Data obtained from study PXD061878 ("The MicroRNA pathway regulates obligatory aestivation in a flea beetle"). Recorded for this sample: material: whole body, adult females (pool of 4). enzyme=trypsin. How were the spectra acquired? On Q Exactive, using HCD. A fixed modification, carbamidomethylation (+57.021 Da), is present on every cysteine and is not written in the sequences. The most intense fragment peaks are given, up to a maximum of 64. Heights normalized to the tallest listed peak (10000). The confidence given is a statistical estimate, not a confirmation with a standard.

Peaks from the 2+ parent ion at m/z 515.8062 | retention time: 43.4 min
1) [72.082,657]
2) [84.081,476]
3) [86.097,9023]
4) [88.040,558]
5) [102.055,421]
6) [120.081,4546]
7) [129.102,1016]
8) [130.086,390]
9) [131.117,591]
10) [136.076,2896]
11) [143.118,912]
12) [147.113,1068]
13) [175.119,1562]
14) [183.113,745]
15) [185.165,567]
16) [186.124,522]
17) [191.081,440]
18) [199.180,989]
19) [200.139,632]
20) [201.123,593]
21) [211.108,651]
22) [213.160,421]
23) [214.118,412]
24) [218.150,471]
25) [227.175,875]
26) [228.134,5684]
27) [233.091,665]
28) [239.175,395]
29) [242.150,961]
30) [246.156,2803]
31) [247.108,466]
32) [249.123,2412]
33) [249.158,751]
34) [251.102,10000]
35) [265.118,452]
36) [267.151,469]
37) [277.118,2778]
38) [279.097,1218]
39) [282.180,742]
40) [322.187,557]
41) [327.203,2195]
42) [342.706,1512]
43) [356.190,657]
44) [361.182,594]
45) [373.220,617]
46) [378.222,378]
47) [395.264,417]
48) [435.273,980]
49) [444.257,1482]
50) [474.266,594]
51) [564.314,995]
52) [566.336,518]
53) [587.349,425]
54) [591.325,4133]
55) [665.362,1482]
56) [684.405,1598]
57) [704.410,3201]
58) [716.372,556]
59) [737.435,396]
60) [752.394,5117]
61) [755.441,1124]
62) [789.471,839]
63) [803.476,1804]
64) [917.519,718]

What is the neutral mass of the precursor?
1029.598 Da, which is the difference m/z − 1.00728 multiplied by 2.

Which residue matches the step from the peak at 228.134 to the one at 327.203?
It works out to 99.069, which fits valine (V) (residue mass 99.068).

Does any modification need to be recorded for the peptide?
No, there is none to report.

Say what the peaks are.
mz,ion
72.082,immonium V
86.097,immonium L/I
120.081,immonium F
175.119,y1
185.165,internal VL-CO
200.139,a2
211.108,b2-NH3
213.160,internal VL
214.118,y4-NH3++
228.134,b2
327.203,b3
356.190,y3-NH3
373.220,y3
444.257,y4
591.325,y5
704.410,y6
737.435,b7-H2O
755.441,b7
803.476,y7
917.519,y8

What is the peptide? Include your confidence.
INVLFAPTR (0.99)

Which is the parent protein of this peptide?
Charged multivesicular body protein 7 (PSYICH_LOCUS9583, A0A9P0D2T3), residues 19 to 27.

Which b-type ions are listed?
b2, b3 and b7.

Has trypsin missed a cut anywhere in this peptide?
None present.

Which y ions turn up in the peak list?
y1, y3, y4, y5, y6, y7 and y8.